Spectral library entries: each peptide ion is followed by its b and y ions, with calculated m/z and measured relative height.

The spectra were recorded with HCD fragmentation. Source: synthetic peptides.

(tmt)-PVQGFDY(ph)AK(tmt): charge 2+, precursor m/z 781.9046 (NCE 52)
327.223 | 31 <b1>
376.276 | 80 <y1>
426.291 | 100 <b2>
447.313 | 35 <y2>
554.350 | 49 <b3>
611.371 | 31 <b4>
690.343 | 11 <y3>
758.440 | 7 <b5>
873.467 | 28 <b6>

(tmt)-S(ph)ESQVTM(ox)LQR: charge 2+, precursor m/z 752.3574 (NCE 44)
175.119 | 100 <y1>
303.178 | 14 <y2>
382.210 | 7 <y6++>
397.169 | 15 <b1>
416.262 | 21 <y3>
526.211 | 4 <b2>
613.243 | 4 <b3>
741.302 | 9 <b4>

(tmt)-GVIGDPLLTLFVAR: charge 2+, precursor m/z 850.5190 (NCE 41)
175.119 | 33 <y1>
246.156 | 7 <y2>
287.192 | 43 <b1>
345.224 | 5 <y3>
386.260 | 51 <b2>
492.293 | 6 <y4>
499.344 | 17 <b3>
556.366 | 11 <b4>
605.377 | 5 <y5>
671.393 | 90 <b5>
706.425 | 5 <y6>
707.427 | 1 <y13++>
768.445 | 6 <b6>
819.509 | 4 <y7>
881.529 | 21 <b7>
932.593 | 1 <y8>
994.613 | 5 <b8>
1029.646 | 100 <y9>
1095.661 | 4 <b9>
1144.672 | 1 <y10>
1201.694 | 6 <y11>
1208.745 | 1 <b10>
1314.778 | 5 <y12>
1413.846 | 1 <y13>

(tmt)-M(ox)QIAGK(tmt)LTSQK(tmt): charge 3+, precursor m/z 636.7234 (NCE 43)
376.276 | 100 <y1>
377.206 | 19 <b1>
504.334 | 41 <y2>
505.264 | 14 <b2>
581.882 | 11 <y6++>
591.366 | 86 <y3>
608.878 | 3 <b7++>
610.392 | 41 <y7++>
618.348 | 5 <b3>
645.911 | 57 <y8++>
659.402 | 3 <b8++>
692.414 | 76 <y4>
702.453 | 30 <y9++>
766.482 | 30 <y10++>
805.498 | 43 <y5>
1219.777 | 5 <y7>
1290.815 | 8 <y8>
1403.899 | 3 <y9>
1532.887 | 11 <b10>

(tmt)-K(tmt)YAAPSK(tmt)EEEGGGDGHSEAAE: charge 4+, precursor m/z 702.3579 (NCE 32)
148.060 | 12 <y1>
219.098 | 13 <y2>
290.135 | 6 <y3>
294.218 | 8 <b1++>
375.749 | 5 <b2++>
411.268 | 20 <b3++>
419.177 | 3 <y4>
446.786 | 26 <b4++>
478.641 | 3 <b7+++>
506.209 | 6 <y5>
521.655 | 7 <b8+++>
564.669 | 15 <b9+++>
607.684 | 24 <b10+++>
626.691 | 7 <b11+++>
645.698 | 3 <b12+++>
664.705 | 7 <b13+++>
700.290 | 7 <y7>
722.055 | 100 <b15+++>
767.741 | 48 <b16+++>
796.751 | 13 <b17+++>
839.766 | 7 <b18+++>
863.445 | 3 <b19+++>
892.566 | 3 <b4>
957.929 | 5 <y17++>
993.448 | 2 <y18++>
1054.067 | 3 <b14++>
1082.578 | 10 <b15++>

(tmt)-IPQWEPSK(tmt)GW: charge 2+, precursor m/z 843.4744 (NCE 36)
343.254 | 63 <b1>
402.234 | 2 <y5++>
440.307 | 2 <b2>
568.366 | 8 <b3>
619.377 | 8 <y3>
672.351 | 5 <y9++>
706.409 | 6 <y4>
712.919 | 2 <b8++>
741.429 | 1 <b9++>
754.445 | 5 <b4>
803.461 | 100 <y5>
883.488 | 10 <b5>
932.504 | 17 <y6>
1118.583 | 17 <y7>
1246.642 | 3 <y8>
1343.695 | 44 <y9>